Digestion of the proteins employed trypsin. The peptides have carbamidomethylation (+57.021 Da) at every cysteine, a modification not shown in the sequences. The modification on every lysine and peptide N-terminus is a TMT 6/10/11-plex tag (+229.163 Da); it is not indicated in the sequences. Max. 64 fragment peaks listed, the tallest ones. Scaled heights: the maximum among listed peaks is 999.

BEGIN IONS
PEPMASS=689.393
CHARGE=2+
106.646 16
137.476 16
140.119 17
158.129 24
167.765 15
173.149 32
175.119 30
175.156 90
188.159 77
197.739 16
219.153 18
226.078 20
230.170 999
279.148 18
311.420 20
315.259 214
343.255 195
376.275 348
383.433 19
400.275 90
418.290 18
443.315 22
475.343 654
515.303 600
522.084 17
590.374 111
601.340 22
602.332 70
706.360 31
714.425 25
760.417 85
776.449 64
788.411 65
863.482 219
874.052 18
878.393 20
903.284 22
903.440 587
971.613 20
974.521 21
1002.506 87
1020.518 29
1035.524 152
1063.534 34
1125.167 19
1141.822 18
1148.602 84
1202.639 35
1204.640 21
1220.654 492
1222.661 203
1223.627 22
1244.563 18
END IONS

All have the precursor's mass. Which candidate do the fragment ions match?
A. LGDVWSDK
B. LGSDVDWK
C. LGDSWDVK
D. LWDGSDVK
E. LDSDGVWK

Selected: C, LGDSWDVK.

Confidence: almost certain, 99%
Annotated peaks: cleaved tag (230.17) | a1 (315.26) | b1 (343.26) | y1 (376.28) | b2 (400.28) | y2 (475.34) | b3 (515.30) | y3 (590.37) | b4 (602.33) | a5 (760.42) | y4 (776.45) | b5 (788.41) | y5 (863.48) | b6 (903.44) | b7 (1002.51) | y7 (1035.52)